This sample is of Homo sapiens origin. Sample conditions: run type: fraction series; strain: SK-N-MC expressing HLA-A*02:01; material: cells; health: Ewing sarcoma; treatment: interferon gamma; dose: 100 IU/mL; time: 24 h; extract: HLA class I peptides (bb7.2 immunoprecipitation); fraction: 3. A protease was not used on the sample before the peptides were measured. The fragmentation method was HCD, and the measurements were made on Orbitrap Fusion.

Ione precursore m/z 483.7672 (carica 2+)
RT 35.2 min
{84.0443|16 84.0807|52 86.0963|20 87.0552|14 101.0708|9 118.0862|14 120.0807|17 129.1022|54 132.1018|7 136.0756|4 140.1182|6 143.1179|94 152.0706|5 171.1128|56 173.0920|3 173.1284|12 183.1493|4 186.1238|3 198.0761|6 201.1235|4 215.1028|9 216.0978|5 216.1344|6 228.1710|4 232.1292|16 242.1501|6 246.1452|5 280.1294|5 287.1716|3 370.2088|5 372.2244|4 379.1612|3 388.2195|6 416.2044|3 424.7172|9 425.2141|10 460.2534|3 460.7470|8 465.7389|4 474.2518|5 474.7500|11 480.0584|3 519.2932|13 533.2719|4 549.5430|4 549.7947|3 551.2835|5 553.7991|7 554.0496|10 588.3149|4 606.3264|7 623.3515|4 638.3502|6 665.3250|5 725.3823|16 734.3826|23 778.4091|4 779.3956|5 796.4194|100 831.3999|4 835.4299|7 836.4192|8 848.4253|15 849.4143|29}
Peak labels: 132.1018 y1, 246.1452 y2, 638.3502 y5, 725.3823 y6, 796.4194 y7, 171.1128 b2, 242.1501 b3, 835.4299 b8, 778.4091 y7-H2O, 779.3956 y7-NH3, 143.1179 a2, 216.1344 internal-SK, 287.1716 internal-ASK, 379.1612 internal-TYN, 388.2195 internal-ASKT, 84.0807 K-NH3 immonium, 86.0963 L/I immonium, 87.0552 N immonium, 136.0756 Y immonium
Sequence: AVASKTYNL [0.99]
Chemical formula: C43H71N11O14
Theoretical neutral mass: 965.5182 Da
Explained intensity: 51%
Cleavages seen: 5 of 8
Probable co-eluting peptide: KVGSFSQNV (2+, m/z 483.26): 118.0862 y1, 228.1710 b2, 232.1292 y2, 372.2244 b4, 519.2932 b5, 606.3264 b6, 734.3826 b7, 848.4253 b8